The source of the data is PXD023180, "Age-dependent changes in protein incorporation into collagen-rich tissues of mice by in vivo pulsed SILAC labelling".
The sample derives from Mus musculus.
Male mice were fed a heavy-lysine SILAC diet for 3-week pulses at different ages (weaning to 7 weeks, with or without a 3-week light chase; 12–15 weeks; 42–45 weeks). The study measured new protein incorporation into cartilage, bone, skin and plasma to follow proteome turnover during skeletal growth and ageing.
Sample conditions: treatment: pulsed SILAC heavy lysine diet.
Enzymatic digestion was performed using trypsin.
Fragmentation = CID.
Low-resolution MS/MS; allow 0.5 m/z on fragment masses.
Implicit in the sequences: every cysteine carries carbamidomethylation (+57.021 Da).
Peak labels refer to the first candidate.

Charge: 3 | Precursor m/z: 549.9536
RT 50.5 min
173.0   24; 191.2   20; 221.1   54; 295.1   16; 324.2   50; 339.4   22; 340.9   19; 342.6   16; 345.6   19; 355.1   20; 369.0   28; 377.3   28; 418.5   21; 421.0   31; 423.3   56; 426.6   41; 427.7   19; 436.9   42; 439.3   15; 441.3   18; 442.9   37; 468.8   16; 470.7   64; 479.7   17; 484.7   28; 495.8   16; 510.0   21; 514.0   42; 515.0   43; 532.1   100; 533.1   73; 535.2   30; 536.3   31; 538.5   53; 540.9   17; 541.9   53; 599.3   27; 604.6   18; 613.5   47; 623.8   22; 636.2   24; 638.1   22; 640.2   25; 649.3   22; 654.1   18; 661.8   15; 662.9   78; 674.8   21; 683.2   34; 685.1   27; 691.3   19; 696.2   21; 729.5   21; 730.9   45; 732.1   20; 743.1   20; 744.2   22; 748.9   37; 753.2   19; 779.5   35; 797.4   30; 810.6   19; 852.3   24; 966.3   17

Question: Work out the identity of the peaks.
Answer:
y(4)	423.3
y(5)	536.3
y(6)	683.2
b(4)	439.3
b(6)	640.2
b(7)	753.2
b(7)++	377.3
b(8)	852.3
b(8)++	426.6
b(11)++	613.5
b(13)++	691.3
y(3) or b(3)	324.2
y(12)++ or b(12)++	662.9

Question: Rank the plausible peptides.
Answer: DHADSNIVIM[+15.9949]LVGNK[+6.0201]
Estimated confidence: 0.99
Next best: none close